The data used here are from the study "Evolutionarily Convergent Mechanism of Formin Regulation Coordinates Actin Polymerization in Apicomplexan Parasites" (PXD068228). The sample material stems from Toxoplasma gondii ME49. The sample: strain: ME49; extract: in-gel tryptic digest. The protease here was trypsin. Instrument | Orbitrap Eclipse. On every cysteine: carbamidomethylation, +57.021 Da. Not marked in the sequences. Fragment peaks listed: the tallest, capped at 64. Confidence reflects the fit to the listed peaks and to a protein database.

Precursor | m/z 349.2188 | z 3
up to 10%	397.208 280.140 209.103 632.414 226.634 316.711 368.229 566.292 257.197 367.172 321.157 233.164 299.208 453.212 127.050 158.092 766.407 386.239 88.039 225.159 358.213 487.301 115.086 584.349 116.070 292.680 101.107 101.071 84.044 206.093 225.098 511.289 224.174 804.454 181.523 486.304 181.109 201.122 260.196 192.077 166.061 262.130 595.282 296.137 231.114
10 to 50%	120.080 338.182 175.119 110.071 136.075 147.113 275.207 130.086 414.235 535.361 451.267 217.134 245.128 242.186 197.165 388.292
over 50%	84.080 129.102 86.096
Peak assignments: y1 147.113, y2 275.207, y3 388.292, y4 535.361, y5 632.414, y5 2+ 316.711, b2 242.186, b3 299.208, b4 414.235, b5 511.289, y1-H2O 129.102, y1-NH3 130.086, y2-H2O 257.197, b2-H2O 224.174, b2-NH3 225.159, b4-NH3 397.208, a1 101.107, a4 386.239, int(PFL) 358.213, int(PFLK) 486.304, imm K-NH3 84.080, imm L/I 86.096, imm D 88.039, imm F 120.080
Proposed peptide: KIGDPFLKK
Confidence: near certain, 99%
Competing matches: -
Chemical formula: C50H84N12O12
Calculated monoisotopic mass: 1044.6332 Da
Precursor error: +1.3 ppm
Matched intensity: 61%
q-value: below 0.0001
Neutral mass: 1044.635 Da
Probably co-isolated: AAHSLDLYR (3+), giving y1 175.119, b3 280.140, y2 338.182, b4 367.172, y3 451.267, y4 566.292, b6 595.282, y6 766.407